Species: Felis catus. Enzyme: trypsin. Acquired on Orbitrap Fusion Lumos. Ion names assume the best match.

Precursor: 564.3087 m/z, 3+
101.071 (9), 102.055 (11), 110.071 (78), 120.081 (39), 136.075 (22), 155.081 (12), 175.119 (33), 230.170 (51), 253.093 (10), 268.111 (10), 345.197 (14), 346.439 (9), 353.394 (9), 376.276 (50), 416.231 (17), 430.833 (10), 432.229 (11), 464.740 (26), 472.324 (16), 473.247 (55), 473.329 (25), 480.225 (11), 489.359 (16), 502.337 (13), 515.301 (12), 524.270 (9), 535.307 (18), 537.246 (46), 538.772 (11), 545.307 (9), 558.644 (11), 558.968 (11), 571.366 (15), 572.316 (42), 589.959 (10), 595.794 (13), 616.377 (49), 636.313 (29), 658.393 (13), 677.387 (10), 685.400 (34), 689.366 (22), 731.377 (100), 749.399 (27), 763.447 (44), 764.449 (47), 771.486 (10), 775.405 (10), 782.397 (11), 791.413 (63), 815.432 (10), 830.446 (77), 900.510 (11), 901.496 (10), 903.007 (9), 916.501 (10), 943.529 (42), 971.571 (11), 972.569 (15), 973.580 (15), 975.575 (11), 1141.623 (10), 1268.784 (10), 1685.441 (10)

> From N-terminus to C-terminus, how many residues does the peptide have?
It contains 12 residues.

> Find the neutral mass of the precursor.
1689.904 Da [(m/z − 1.00728) × 3].

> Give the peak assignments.
| m/z | ion |
|---|---|
| 110.07 | imm(H) |
| 791.41 | b5 |
| 230.17 | whole tag |
| 616.38 | y5 |
| 763.45 | y6 |
| 120.08 | imm(F) |
| 175.12 | y1 |
| 464.74 | b6(2+) |
| 535.31 | a3 |
| 416.23 | b2 |
| 345.20 | b1 |
| 502.34 | y4 |
| 900.51 | y7 |

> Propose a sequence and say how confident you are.
[TMT6plex]-DAFIDHFNITIR
How sure: near certain, 99%

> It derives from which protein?
SAM domain-containing protein (SAMD9L, A0ABI7WMZ1), residues 258 to 269.

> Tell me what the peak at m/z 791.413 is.
The peak at m/z 791.413 belongs to b5, i.e. the first 5 residues (DAFID), charge 1+.